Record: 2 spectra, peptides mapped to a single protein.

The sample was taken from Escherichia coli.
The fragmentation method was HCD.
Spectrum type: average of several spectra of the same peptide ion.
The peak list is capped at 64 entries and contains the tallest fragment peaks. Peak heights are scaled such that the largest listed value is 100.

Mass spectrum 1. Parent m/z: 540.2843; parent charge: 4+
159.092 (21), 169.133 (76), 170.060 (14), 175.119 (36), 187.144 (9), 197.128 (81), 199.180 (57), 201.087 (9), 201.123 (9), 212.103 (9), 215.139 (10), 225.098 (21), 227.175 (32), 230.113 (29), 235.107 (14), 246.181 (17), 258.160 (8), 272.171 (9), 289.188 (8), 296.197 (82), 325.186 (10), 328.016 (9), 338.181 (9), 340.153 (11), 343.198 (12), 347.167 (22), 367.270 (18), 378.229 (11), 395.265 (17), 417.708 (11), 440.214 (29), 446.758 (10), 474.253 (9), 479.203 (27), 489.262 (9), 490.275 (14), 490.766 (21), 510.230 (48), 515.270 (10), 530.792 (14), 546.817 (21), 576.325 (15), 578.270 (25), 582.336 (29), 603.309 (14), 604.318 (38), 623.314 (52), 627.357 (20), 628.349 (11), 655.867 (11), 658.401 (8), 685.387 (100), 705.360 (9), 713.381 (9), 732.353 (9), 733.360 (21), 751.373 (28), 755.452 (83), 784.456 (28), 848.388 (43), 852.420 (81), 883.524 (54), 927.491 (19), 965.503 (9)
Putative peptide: ARGFTAEDFALSHPGGALGRK
Conf.: 0.99
Assignments: 212.103 is internal-PGG | 338.181 is internal-LSH | 378.229 is y8++ | 446.758 is y9++ | 490.275 is y10++ | 515.270 is b5-H2O | 546.817 is y11++ | 576.325 is a6 | 582.336 is y12++ | 604.318 is b6 | 655.867 is y13++ | 658.401 is y7 | 705.360 is a7 | 713.381 is y14++ | 733.360 is b7 | 755.452 is y8 | 848.388 is b8

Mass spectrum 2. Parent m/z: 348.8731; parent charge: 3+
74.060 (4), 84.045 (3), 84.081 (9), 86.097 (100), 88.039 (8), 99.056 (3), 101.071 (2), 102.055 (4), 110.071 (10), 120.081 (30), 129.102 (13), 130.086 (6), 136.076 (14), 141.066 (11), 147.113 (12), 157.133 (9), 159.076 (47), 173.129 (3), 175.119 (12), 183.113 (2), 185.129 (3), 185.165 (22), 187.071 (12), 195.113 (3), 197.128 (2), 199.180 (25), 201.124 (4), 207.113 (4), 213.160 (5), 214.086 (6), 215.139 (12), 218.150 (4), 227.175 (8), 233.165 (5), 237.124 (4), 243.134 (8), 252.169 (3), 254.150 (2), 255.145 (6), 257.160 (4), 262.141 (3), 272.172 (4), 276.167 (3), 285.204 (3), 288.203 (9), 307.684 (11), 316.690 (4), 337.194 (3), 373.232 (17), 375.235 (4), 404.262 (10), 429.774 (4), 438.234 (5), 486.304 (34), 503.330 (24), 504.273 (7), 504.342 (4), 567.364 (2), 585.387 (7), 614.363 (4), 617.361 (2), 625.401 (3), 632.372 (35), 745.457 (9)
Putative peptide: DALLEVTRK
Conf.: 0.99
Assignments: 74.060 is y1++ | 84.045 is E-H2O immonium | 84.081 is K-NH3 immonium | 86.097 is L/I immonium | 88.039 is a1 | 102.055 is E immonium | 129.102 is y1-H2O | 130.086 is y1-NH3 | 147.113 is y1 | 157.133 is internal-AL-CO | 159.076 is a2 | 173.129 is internal-VT-CO | 183.113 is internal-VT-H2O | 185.129 is internal-AL | 187.071 is b2 | 199.180 is internal-LL-CO | 201.124 is internal-VT | 215.139 is internal-LE-CO | 227.175 is internal-LL | 243.134 is internal-LE | 252.169 is y4++ | 285.204 is y2-H2O | 307.684 is y5-H2O++ | 316.690 is y5++ | 373.232 is y6++ | 404.262 is y3 | 429.774 is y7++ | 486.304 is y4-NH3 | 503.330 is y4 | 614.363 is y5-H2O | 632.372 is y5 | 745.457 is y6

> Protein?
Arabinose 5-phosphate isomerase KdsD (kdsD, P45395).

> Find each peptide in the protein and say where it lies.
ARGFTAEDFALSHPGGALGRK (181-201), DALLEVTRK (227-235).

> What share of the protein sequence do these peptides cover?
Sequence coverage is 9% (30 of 328 residues).